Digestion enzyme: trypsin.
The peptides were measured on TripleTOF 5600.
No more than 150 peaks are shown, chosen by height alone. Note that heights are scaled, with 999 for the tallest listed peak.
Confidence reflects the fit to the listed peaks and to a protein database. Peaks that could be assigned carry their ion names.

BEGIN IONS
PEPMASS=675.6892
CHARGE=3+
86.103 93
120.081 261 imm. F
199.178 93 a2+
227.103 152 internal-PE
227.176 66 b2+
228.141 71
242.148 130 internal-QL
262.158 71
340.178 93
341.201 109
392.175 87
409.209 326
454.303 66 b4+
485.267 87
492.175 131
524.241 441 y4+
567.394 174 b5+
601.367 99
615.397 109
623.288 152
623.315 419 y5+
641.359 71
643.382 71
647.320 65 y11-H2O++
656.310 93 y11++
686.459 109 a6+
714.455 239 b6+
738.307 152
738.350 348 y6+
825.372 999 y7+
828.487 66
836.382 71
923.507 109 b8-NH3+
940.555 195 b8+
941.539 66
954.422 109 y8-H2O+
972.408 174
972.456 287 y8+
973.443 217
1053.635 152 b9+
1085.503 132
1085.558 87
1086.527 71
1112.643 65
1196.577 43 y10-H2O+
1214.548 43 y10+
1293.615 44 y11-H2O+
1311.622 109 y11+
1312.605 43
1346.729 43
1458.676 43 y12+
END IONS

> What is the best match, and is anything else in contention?
LLVQLFPELFSDVDFSR
Reliability: firm

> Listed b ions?
b2, b4, b5, b6, b8 and b9.

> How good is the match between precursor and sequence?
Theoretical m/z = 675.6946, thus error = -7.9 ppm.

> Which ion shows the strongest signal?
m/z 825.372 is labelled y7+, which refers to the last 7 residues (SDVDFSR), charge 1+.

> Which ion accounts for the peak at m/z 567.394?
The ion observed at m/z 567.394 is b5+. It represents the first 5 residues (LLVQL), charge 1+.